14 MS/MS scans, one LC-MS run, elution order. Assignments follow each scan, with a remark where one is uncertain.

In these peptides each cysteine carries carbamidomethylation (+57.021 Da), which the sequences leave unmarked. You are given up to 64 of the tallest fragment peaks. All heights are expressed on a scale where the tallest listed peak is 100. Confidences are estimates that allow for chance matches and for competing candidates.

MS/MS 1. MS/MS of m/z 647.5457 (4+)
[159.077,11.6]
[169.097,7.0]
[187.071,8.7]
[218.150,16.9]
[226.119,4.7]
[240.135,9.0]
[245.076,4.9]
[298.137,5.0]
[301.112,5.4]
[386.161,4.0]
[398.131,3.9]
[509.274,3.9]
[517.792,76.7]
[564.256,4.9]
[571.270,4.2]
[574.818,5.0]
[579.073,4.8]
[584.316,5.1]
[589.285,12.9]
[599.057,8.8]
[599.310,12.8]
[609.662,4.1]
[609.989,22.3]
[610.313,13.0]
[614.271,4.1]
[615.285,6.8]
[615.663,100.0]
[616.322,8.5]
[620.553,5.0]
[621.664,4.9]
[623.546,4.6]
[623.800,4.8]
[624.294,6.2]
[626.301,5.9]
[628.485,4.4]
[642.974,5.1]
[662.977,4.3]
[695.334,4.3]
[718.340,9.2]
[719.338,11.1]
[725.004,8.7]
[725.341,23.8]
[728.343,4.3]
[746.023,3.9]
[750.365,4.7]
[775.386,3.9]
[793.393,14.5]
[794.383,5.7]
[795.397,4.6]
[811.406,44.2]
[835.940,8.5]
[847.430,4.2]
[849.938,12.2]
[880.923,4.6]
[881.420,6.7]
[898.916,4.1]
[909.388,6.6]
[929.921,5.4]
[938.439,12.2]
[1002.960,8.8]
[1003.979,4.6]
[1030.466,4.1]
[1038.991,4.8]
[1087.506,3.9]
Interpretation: DANNPAEN[Deamidated]GDAKTDQAQKAEGAGDAK, probable, 85%
Calculated monoisotopic mass: 2586.1430 Da
Precursor error: +4.1 ppm
Share of listed intensity explained: 16%
Precursor neutral mass: 2586.154 Da
Fragment matches: 218.15 is y2; 938.44 is y19++; 159.08 is a2; 718.34 is y8; 1002.96 is y20++; 725.00 is y22+++; 187.07 is b2; 881.42 is y18++ 13C; 301.11 is b3; 929.92 is y19-NH3++; 880.92 is y18++; 695.33 is y14++; 398.13 is b4-NH3

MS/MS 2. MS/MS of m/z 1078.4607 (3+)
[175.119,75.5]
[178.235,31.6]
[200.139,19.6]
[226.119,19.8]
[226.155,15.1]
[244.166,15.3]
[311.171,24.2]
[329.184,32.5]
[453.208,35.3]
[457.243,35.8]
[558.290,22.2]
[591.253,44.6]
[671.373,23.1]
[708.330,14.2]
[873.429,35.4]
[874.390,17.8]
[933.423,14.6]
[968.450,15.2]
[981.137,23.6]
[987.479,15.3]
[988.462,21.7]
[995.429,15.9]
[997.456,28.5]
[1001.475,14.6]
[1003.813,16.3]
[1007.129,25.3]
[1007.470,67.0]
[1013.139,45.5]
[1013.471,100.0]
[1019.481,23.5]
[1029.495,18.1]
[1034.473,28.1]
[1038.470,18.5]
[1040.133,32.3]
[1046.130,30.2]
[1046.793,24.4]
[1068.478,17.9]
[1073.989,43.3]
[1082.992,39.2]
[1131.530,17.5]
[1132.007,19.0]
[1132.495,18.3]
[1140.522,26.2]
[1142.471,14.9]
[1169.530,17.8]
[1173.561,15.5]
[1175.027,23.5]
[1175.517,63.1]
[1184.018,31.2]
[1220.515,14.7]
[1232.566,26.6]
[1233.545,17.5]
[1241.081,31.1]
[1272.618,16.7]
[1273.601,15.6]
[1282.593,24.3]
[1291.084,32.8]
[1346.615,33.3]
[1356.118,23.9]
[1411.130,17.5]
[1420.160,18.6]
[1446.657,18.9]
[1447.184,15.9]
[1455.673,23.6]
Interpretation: KAEGATLSNATGAVESTSQAGDRGS[Phospho]VSS[Phospho]YDR at M+1, outside chance, 20% or KAEGATLS[Phospho]NATGAVESTSQAGDRGSVSS[Phospho]YDR at M+1, outside chance, 10% or KAEGATLSNATGAVESTS[Phospho]QAGDRGSVSS[Phospho]YDR at M+1, outside chance, 5% or KAEGATLSNATGAVES[Phospho]TSQAGDRGSVSS[Phospho]YDR at M+1, outside chance, 5%
Precursor neutral mass: 3232.360 Da (M+1 peak)
Fragment matches, assuming the first: 175.12 is y1; 457.24 is b5; 453.21 is y3; 329.18 is b3; 311.17 is b3-H2O; 671.37 is b7; 558.29 is b6; 200.14 is b2; 708.33 is y6-H3PO4

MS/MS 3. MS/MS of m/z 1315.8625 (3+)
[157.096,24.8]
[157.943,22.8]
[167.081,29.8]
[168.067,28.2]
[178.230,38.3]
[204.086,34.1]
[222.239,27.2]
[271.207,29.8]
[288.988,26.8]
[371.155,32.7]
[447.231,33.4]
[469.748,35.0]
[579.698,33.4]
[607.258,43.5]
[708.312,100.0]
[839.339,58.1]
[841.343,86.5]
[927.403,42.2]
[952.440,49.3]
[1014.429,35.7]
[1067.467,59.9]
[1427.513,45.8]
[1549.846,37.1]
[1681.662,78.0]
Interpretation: SPPASAGSTEEPTGSGEAADAS[Phospho]PEPSADEDDLMTCSNAR at M+1, uncertain, 40% or S[Phospho]PPASAGSTEEPTGSGEAADASPEPSADEDDLMTCSNAR at M+1, outside chance, 5% or SPPASAGSTEEPTGS[Phospho]GEAADASPEPSADEDDLMTCSNAR at M+1, outside chance, 5%
Precursor neutral mass: 3944.566 Da (M+1 peak)
Fragment matches, assuming the first: 708.31 is y6; 841.34 is y15++; 1681.66 is y15; 1067.47 is y9; 839.34 is y7; 952.44 is y8; 607.26 is y5; 1014.43 is b11; 447.23 is y4; 371.16 is internal PSAD; 167.08 is b2-H2O; 157.10 is a2

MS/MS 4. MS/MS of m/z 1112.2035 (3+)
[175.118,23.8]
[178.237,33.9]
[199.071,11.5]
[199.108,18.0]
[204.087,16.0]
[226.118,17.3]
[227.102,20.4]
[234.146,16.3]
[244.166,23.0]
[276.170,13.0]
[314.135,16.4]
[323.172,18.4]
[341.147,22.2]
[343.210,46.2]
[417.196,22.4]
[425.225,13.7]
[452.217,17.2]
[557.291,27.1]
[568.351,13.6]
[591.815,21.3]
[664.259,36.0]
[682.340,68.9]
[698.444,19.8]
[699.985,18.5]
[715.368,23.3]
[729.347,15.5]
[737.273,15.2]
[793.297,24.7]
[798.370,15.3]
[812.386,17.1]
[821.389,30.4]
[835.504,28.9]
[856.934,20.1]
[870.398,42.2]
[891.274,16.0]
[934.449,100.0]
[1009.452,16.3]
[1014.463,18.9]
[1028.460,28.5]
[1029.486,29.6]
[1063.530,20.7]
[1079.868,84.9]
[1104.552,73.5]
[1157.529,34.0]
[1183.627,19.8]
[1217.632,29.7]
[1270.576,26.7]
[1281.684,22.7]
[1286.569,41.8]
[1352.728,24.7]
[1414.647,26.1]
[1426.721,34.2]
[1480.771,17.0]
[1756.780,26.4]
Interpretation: KLETLLHSMEVAQNGVAKEEGTGESAGGS[Phospho]PAR at M+1, favoured, 65% or KLETLLHSMEVAQNGVAKEEGTGES[Phospho]AGGSPAR at M+1, outside chance, 20%
Precursor neutral mass: 3333.589 Da (M+1 peak)
Fragment matches, assuming the first: 1104.55 is b20++; 343.21 is y3; 870.40 is y18++; 1286.57 is y14-H3PO4; 1157.53 is y13-H3PO4; 821.39 is y18-H3PO4++; 835.50 is b7; 1028.46 is y12-H3PO4; 1414.65 is y15-H3PO4; 1352.73 is b12; 175.12 is y1; 1281.68 is b11; 591.82 is b10++; 1183.63 is b22++; 698.44 is b6; 1480.77 is b13

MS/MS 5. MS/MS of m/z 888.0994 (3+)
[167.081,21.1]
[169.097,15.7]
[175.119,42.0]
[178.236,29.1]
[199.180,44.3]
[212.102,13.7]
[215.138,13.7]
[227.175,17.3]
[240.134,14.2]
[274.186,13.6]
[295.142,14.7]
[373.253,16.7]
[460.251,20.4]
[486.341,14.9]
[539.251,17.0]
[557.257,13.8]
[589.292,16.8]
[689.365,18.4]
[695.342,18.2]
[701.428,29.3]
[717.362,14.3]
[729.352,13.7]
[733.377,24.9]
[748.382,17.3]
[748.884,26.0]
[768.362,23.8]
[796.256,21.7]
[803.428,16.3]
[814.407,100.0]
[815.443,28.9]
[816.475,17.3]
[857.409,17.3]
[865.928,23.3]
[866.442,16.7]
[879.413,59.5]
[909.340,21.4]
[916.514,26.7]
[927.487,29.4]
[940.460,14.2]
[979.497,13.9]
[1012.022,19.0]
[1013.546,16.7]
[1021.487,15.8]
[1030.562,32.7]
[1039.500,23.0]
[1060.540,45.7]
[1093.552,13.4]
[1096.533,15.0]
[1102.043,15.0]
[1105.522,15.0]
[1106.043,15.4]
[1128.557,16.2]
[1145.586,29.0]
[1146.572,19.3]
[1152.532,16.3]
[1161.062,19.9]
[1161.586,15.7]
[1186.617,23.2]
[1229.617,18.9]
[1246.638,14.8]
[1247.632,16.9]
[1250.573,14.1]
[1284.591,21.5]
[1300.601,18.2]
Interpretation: LLQS[Phospho]QYRSLDMTDNTNSQLVVR at M+1, favoured, 65% or LLQSQYRS[Phospho]LDMTDNTNSQLVVR at M+1, outside chance, 30%
Precursor neutral mass: 2661.276 Da (M+1 peak)
Fragment matches, assuming the first: 199.18 is a2; 175.12 is y1; 1030.56 is y9; 701.43 is y6; 1145.59 is y10; 916.51 is y8; 1186.62 is b10-H3PO4; 1284.59 is b10; 1229.62 is y11-NH3; 227.18 is b2; 1247.63 is y11 13C; 373.25 is y3; 1013.55 is y9-NH3; 1152.53 is b9-NH3; 1128.56 is y10-NH3; 486.34 is y4; 1246.64 is y11; 274.19 is y2

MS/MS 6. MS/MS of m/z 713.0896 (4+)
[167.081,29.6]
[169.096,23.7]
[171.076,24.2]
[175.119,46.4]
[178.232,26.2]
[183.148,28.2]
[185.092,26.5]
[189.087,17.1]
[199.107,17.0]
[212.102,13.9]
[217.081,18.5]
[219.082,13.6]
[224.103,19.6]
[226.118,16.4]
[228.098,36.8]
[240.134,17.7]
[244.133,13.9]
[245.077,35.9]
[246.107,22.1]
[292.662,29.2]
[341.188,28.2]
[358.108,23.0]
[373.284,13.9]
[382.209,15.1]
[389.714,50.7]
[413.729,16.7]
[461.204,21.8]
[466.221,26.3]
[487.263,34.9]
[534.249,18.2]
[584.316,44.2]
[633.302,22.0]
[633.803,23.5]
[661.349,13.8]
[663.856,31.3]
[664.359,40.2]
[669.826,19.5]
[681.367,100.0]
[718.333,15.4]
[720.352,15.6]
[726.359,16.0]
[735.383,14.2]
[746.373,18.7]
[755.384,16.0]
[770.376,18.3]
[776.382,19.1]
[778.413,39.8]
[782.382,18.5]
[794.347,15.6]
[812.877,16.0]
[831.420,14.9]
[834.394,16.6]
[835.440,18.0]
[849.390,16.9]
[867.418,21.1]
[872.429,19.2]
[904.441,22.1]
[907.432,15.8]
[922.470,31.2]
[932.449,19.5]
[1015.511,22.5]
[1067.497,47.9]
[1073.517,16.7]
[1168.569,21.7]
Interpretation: S[Phospho]FSMQDLTTIRGDGAPAPSGPPPPGTGR at M+2, uncertain, 60% or SFS[Phospho]MQDLTTIRGDGAPAPSGPPPPGTGR at M+2, outside chance, 25%
Precursor neutral mass: 2848.329 Da (M+2 peak)
Fragment matches, assuming the first: 681.37 is y7; 389.71 is y8++; 175.12 is y1; 584.32 is y6; 778.41 is y8; 487.26 is y5; 922.47 is y10; 292.66 is y6++; 341.19 is y7++; 835.44 is y9; 240.13 is internal APA; 226.12 is internal GAP; 244.13 is y5++

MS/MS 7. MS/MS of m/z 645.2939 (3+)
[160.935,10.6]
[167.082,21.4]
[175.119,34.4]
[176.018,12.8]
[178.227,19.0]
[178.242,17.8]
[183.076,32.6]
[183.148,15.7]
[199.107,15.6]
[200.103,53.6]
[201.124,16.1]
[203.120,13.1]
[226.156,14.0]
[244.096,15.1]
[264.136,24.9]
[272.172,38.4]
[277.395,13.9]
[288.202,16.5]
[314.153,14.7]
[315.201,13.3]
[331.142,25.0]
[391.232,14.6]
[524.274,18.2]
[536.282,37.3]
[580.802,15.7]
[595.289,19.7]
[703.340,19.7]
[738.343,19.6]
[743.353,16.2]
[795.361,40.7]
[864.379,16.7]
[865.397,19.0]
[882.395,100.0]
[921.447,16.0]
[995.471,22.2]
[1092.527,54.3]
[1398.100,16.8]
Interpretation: AQMVFS[Phospho]PPLSGSDTYPR at M+1, secure, 99%
Calculated monoisotopic mass: 1931.8489 Da
Share of listed intensity explained: 62%
Precursor neutral mass: 1932.860 Da (M+1 peak)
Fragment matches: 882.40 is y8; 1092.53 is y10; 200.10 is b2; 795.36 is y7; 272.17 is y2; 536.28 is y4; 175.12 is y1; 183.08 is b2-NH3; 331.14 is b3; 995.47 is y9; 595.29 is y11++; 703.34 is y13-H3PO4++; 738.34 is y6; 864.38 is y8-H2O; 743.35 is b7-H3PO4; 201.12 is internal LS

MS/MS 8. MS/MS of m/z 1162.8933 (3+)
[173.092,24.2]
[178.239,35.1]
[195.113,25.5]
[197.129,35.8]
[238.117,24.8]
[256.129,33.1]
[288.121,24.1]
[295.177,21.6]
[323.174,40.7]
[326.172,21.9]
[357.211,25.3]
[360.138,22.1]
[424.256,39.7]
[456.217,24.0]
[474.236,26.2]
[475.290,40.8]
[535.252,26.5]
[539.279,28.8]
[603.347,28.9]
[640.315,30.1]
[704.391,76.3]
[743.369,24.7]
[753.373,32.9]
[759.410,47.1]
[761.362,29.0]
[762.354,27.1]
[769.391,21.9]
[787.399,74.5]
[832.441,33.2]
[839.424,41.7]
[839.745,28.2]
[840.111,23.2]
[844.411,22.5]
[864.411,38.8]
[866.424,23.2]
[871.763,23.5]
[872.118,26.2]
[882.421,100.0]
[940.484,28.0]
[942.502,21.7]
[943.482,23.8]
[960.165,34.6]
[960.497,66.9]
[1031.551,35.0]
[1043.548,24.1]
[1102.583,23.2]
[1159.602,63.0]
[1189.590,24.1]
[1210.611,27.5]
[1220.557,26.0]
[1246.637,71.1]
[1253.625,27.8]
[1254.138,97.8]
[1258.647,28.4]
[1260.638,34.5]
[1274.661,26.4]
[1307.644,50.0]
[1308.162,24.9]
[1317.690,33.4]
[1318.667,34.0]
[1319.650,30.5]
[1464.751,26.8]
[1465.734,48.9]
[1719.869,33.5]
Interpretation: TADSVS[Phospho]PLEPPTKDTFPSAFASGAAQQTQTQVK at M+1, probable, 85% or TADS[Phospho]VSPLEPPTKDTFPSAFASGAAQQTQTQVK at M+1, outside chance, 15%
Calculated monoisotopic mass: 3484.6399 Da
Share of listed intensity explained: 45%
Precursor neutral mass: 3485.658 Da (M+1 peak)
Fragment matches, assuming the first: 882.42 is b9-H3PO4; 704.39 is y6; 1246.64 is y12; 960.50 is y8; 1159.60 is y11; 475.29 is y4; 424.26 is internal PPTK; 1031.55 is y9; 1719.87 is y17; 1317.69 is y13; 832.44 is y7; 256.13 is internal PSA; 753.37 is b8-H3PO4; 761.36 is b15-H3PO4++; 603.35 is y5; 539.28 is internal PPTKD; 1253.63 is y24++; 1464.75 is y14; 474.24 is internal PSAFA; 357.21 is y3-NH3; 238.12 is internal PSA-H2O; 173.09 is b2; 288.12 is b3; 456.22 is b5-H2O; 943.48 is y8-NH3; 1102.58 is y10; 942.50 is y8-H2O

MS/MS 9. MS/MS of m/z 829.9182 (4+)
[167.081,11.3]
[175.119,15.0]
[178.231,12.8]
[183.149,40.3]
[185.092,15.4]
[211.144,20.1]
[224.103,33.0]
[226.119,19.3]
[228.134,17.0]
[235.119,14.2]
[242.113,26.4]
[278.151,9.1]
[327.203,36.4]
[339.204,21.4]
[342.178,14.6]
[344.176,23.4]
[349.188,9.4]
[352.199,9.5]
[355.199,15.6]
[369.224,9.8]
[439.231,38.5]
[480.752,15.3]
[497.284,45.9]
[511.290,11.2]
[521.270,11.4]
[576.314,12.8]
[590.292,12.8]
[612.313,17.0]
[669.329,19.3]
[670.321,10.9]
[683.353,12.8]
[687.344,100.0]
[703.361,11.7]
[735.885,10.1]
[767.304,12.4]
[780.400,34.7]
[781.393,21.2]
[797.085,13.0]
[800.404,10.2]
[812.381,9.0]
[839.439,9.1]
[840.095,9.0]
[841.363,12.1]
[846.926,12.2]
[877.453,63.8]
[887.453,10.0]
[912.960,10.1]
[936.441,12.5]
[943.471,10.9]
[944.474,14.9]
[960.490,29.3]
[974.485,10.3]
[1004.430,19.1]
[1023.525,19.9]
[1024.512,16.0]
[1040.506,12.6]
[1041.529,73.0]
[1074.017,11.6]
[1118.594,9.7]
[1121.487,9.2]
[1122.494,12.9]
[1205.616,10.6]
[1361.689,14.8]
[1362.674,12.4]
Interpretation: LNNLSPASHLASSS[Phospho]PPPGLPSGLPSGLPSGSPSR at M+1, uncertain, 50% or LNNLSPASHLASS[Phospho]SPPPGLPSGLPSGLPSGSPSR at M+1, outside chance, 20% or LNNLSPASHLASSSPPPGLPS[Phospho]GLPSGLPSGSPSR at M+1, outside chance, 10% or LNNLSPASHLAS[Phospho]SSPPPGLPSGLPSGLPSGSPSR at M+1, outside chance, 5%
Precursor neutral mass: 3315.644 Da (M+1 peak)
Fragment matches, assuming the first: 687.34 is y7; 1041.53 is y11; 780.40 is b8-NH3; 224.10 is internal PSG-H2O; 960.49 is b20-H3PO4++; 242.11 is internal PSG; 344.18 is y7++; 1023.53 is y11-H2O; 669.33 is y7-H2O; 228.13 is b2; 1024.51 is y11-NH3; 355.20 is internal GLPS; 175.12 is y1; 944.47 is y10; 1361.69 is b14-H3PO4; 342.18 is b3; 590.29 is y6; 521.27 is y11++; 670.32 is y7-NH3; 1205.62 is b12; 1118.59 is b11; 349.19 is internal PPPG; 839.44 is y9-H2O

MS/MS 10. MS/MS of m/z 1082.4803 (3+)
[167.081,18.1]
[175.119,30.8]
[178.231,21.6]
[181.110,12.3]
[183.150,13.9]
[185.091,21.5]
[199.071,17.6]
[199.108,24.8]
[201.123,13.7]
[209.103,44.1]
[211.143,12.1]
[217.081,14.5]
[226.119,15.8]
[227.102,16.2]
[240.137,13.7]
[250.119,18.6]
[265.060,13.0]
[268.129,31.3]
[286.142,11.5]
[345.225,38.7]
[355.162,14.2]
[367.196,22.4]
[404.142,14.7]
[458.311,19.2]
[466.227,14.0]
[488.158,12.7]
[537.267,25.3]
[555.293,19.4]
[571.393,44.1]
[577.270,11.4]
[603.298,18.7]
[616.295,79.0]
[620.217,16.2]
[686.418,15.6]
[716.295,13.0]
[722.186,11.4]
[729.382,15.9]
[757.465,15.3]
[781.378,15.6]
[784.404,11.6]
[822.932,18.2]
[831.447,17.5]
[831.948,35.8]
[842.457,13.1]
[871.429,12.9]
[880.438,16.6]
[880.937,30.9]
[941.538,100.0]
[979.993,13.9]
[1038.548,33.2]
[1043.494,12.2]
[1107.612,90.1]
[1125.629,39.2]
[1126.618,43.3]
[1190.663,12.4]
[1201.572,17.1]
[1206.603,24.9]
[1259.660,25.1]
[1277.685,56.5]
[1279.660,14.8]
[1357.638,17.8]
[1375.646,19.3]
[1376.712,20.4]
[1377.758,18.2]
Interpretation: DTSSNDINGGVEPTPSTVS[Phospho]TPS[Phospho]PSADLLGLR at M+1, outside chance, 25% or DTSSNDINGGVEPTPSTVST[Phospho]PS[Phospho]PSADLLGLR at M+1, outside chance, 25% or DTSSNDINGGVEPTPSTVS[Phospho]T[Phospho]PSPSADLLGLR at M+1, outside chance, 15%
Precursor neutral mass: 3244.419 Da (M+1 peak)
Fragment matches, assuming the first: 941.54 is y9; 1107.61 is y11-H3PO4; 571.39 is y5; 345.23 is y3; 268.13 is internal GVE-H2O; 880.94 is y17-H3PO4++ 13C; 175.12 is y1; 1375.65 is y13-H3PO4; 458.31 is y4; 603.30 is y11++; 199.07 is b2-H2O; 880.44 is y17-H3PO4++; 620.22 is b6; 686.42 is y6; 757.47 is y7; 404.14 is internal SSND; 217.08 is b2; 488.16 is b5-NH3; 286.14 is internal GVE

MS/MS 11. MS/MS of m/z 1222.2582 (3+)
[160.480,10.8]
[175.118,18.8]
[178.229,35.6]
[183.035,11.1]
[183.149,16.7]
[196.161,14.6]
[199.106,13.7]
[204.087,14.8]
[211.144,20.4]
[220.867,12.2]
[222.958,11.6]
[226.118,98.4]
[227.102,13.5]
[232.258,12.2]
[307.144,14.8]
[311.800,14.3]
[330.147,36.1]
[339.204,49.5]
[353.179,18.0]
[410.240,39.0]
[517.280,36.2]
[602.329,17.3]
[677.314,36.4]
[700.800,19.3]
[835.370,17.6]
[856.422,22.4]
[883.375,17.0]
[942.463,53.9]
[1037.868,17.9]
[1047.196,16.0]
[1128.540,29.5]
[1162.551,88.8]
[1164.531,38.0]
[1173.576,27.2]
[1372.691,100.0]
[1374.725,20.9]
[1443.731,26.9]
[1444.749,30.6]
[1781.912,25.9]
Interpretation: S[Phospho]PSVSPDRGSTPTSPYSVPQIAPLPSSTLCPICK at M+1, outside chance, 25% or SPSVS[Phospho]PDRGSTPTSPYSVPQIAPLPSSTLCPICK at M+1, outside chance, 10% or SPSVSPDRGSTPTS[Phospho]PYSVPQIAPLPSSTLCPICK at M+1, outside chance, 10% or SPSVSPDRGST[Phospho]PTSPYSVPQIAPLPSSTLCPICK at M+1, outside chance, 5%
Precursor neutral mass: 3663.753 Da (M+1 peak)
Fragment matches, assuming the first: 1372.69 is y12; 1162.55 is y10; 339.20 is internal PQI; 410.24 is internal PQIA; 677.31 is y5; 517.28 is y4; 1443.73 is y13; 1781.91 is y16; 353.18 is b4-H3PO4; 883.38 is b17-H2O++; 307.14 is y2

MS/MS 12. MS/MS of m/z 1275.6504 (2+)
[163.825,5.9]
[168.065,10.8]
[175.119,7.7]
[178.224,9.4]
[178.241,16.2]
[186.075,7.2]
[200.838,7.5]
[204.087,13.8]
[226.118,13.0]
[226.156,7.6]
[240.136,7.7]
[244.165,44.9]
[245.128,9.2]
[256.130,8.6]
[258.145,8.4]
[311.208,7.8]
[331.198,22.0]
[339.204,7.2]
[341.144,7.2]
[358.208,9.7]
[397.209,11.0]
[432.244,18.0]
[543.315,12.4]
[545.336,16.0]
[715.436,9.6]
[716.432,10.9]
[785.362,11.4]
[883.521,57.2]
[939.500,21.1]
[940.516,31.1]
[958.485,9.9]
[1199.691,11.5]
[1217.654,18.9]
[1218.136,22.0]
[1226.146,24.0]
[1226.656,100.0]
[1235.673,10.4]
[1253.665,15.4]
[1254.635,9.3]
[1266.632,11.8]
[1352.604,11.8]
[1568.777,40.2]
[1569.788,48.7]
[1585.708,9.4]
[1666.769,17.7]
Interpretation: AVSEVSINRS[Phospho]LDSLDPAGLLTSPK at M+1, outside chance, 35% or AVSEVS[Phospho]INRSLDSLDPAGLLTSPK at M+1, outside chance, 30% or AVSEVSINRSLDS[Phospho]LDPAGLLTSPK at M+1, outside chance, 10% or AVS[Phospho]EVSINRSLDSLDPAGLLTSPK at M+1, outside chance, 10%
Precursor neutral mass: 2549.286 Da (M+1 peak)
Fragment matches, assuming the first: 883.52 is y9; 244.17 is y2; 331.20 is y3; 432.24 is y4; 1666.77 is b15; 226.12 is internal PAG; 1266.63 is precursor-NH3++; 397.21 is internal LDPA; 715.44 is y7; 258.15 is b3; 240.14 is b3-H2O; 226.16 is y2-H2O; 341.14 is internal DPAG; 339.20 is internal PAGL

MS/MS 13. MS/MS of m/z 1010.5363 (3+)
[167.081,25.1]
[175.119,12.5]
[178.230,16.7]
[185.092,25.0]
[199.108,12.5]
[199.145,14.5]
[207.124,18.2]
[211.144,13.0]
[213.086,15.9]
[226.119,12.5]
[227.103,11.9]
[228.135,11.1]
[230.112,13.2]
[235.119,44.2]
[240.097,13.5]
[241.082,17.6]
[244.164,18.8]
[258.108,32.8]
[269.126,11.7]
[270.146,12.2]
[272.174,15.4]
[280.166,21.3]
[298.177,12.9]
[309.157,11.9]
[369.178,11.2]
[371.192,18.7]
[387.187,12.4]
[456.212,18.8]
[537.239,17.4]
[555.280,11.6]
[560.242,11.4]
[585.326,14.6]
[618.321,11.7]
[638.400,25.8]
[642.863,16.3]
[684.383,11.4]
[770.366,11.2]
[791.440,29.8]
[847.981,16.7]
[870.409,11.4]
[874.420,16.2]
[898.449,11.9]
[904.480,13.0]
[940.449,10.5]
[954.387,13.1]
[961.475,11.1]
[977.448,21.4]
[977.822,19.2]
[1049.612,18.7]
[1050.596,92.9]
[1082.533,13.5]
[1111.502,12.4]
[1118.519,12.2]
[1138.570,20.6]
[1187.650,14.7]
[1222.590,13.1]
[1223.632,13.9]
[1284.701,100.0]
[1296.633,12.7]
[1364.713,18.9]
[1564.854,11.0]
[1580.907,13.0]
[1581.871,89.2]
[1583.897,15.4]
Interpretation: QEINSPTS[Phospho]TVVVIPSIPHPSLN[Deamidated]HGLLAK, favoured, 80%
Precursor neutral mass: 3028.587 Da
Fragment matches: 1284.70 is y12; 1050.60 is y10; 1581.87 is y15; 235.12 is internal PH; 258.11 is b2; 791.44 is y15++; 638.40 is y6; 167.08 is internal SP-H2O; 185.09 is internal SP; 280.17 is internal IPS-H2O; 1138.57 is b11-H3PO4; 371.19 is b3; 207.12 is internal PH-CO; 241.08 is b2-NH3; 847.98 is y16++; 1187.65 is y11; 585.33 is y11-H2O++; 199.15 is internal VV; 240.10 is b2-H2O; 1082.53 is b20++; 230.11 is a2; 211.14 is internal IP; 298.18 is internal IPS; 199.11 is internal PT; 770.37 is b7; 228.14 is internal IN; 1564.85 is y15-NH3

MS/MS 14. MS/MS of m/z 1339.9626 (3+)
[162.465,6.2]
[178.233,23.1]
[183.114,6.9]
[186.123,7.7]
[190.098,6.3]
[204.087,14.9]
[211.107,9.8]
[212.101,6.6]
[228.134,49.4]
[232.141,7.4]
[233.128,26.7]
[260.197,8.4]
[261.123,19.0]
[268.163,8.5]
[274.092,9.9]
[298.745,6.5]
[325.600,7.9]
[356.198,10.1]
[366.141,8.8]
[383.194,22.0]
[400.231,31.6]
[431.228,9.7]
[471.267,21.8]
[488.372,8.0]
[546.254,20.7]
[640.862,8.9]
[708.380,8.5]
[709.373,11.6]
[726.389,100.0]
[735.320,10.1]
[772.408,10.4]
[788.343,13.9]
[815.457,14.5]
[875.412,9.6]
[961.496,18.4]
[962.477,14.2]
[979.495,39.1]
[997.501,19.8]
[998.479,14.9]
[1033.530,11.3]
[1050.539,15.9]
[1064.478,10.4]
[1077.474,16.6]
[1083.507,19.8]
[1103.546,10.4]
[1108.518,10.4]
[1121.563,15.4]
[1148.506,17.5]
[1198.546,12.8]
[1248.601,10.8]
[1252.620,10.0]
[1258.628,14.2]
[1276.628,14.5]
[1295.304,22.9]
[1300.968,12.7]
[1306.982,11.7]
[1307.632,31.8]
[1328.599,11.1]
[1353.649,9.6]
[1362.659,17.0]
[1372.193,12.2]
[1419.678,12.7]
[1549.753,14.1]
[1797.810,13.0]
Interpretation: YPLGDGCSTLLADVLQTHNTVFQEHAAPSS[Phospho]PGTAPAGR at M+2, favoured, 80% or YPLGDGCSTLLADVLQTHNTVFQEHAAPS[Phospho]SPGTAPAGR at M+2, outside chance, 5%
Precursor neutral mass: 4016.866 Da (M+2 peak)
Fragment matches, assuming the first: 726.39 is y8; 979.50 is y11-H3PO4; 400.23 is y4; 233.13 is a2; 383.19 is internal PLGD; 471.27 is y5; 546.25 is b5; 261.12 is b2; 1148.51 is y12; 1077.47 is y11; 1050.54 is y12-H3PO4; 1121.56 is y13-H3PO4; 962.48 is b18-H2O++; 1258.63 is y14-H3PO4; 709.37 is y8-NH3; 1248.60 is b12; 1064.48 is b10; 356.20 is b3-H2O; 431.23 is b4; 268.16 is internal PLG; 708.38 is y8-H2O; 232.14 is y2

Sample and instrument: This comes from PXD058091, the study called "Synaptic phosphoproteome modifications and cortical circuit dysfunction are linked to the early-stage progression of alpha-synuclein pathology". Species of origin: Mus musculus. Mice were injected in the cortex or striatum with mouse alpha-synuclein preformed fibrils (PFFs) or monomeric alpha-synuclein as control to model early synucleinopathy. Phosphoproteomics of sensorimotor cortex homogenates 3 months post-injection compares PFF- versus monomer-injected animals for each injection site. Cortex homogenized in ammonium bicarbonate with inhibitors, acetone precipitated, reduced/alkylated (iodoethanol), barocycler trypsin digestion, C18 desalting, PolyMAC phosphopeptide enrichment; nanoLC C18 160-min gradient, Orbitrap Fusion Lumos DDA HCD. Experimental condition: strain: C57; material: sensorimotor cortex homogenate; treatment: alpha-synuclein preformed fibrils; time: 3 months post-injection; extract: phosphopeptide enrichment (PolyMAC). Digestion enzyme: trypsin. The fragmentation method was HCD, and the measurements were made on Orbitrap Fusion Lumos.